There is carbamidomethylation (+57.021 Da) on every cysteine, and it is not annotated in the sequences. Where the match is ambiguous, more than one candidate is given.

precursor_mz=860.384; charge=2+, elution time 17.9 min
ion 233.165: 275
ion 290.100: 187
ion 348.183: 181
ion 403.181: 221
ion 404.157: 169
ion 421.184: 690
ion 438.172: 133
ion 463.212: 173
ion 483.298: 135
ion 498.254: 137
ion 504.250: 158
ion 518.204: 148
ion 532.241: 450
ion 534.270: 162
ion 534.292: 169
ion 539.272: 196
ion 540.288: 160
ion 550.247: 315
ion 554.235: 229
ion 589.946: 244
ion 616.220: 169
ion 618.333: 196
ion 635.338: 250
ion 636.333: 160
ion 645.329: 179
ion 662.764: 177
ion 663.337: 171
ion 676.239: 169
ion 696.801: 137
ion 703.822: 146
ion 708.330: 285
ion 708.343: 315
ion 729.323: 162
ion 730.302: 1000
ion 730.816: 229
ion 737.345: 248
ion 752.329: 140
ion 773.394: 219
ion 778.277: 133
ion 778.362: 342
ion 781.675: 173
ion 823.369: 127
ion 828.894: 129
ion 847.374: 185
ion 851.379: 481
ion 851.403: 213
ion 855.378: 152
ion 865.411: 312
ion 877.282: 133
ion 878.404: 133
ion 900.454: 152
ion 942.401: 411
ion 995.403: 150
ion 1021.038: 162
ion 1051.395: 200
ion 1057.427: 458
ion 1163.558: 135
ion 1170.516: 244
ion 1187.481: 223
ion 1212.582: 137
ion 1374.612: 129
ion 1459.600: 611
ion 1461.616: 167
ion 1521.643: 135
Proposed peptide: FISDSIDSM(+15.99)SSLCNK
Probability: 0.99
Chemical formula: C70H114N18O28S2 | Calculated mass: 1718.7491 Da | Share of listed intensity explained: 53% | Bonds covered: 10 of 14 | Protein: Family 17 glucosidase (DAPK24_011170, A0AAV5R0K2) | Observed mass: 1718.753 Da | Order taken from the database: F1-I2, S3-D4, N14-K15
Labelled peaks: y13++ (730.30), y3 (421.18), b13 (1459.60), precursor-H2O++ (851.38), y9 (1057.43), b5-H2O (532.24), y8 (942.40), b7 (778.36), b5 (550.25), b8 (865.41), y6 (708.33), a2 (233.17), a6 (635.34), y10 (1170.52), ISDS internal (403.18), SDS internal (290.10), b8-H2O (847.37), b6-H2O (645.33), b4 (463.21), b6 (663.34), y3-NH3 (404.16), y4 (534.27), y7 (855.38), y8-CH4SO (878.40)

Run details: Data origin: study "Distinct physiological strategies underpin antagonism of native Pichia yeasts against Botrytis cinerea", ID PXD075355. The study covers Pichia kudriavzevii and Pichia kluyveri. Conditions of this sample: material: cells from culture; treatment: mono-culture. Digest: trypsin. Instrument: timsTOF Pro.